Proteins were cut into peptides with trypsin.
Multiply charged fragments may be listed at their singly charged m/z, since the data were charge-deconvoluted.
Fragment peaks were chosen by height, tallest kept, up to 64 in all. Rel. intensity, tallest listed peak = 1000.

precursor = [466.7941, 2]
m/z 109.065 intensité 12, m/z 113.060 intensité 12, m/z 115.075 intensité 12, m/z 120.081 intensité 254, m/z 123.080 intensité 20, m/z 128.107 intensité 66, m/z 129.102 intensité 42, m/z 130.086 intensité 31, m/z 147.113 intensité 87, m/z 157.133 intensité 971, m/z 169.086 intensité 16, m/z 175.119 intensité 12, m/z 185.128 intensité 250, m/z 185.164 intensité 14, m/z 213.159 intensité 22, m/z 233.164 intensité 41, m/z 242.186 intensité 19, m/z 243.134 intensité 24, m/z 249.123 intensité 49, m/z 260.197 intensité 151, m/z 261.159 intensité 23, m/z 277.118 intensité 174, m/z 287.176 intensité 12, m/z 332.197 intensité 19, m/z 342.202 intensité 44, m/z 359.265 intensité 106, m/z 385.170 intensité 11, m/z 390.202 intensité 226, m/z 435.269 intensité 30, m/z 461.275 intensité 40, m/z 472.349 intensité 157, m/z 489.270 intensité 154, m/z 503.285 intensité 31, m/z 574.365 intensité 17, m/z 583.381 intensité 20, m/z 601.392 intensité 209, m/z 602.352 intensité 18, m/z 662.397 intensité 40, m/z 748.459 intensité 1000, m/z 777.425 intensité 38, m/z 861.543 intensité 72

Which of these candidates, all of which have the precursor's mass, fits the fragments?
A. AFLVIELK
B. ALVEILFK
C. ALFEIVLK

C, i.e. ALFEIVLK.

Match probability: 99%
Peaks accounted for: y6 at 748.459; a2 at 157.133; immonium F at 120.081; b2 at 185.128; int LFE at 390.202; y5 at 601.392; int FE at 277.118; y4 at 472.349; int FEIV at 489.270; y2 at 260.197; y3 at 359.265; y1 at 147.113; y7 at 861.543; int FE-28 at 249.123; int EIV at 342.202; y1-18 at 129.102; int LF-28 at 233.164; y1-17 at 130.086; int LFEI at 503.285; int EI at 243.134; int LF at 261.159; int IV at 213.159; y5-18 at 583.381; y2-18 at 242.186; b3 at 332.197; int IV-28 at 185.164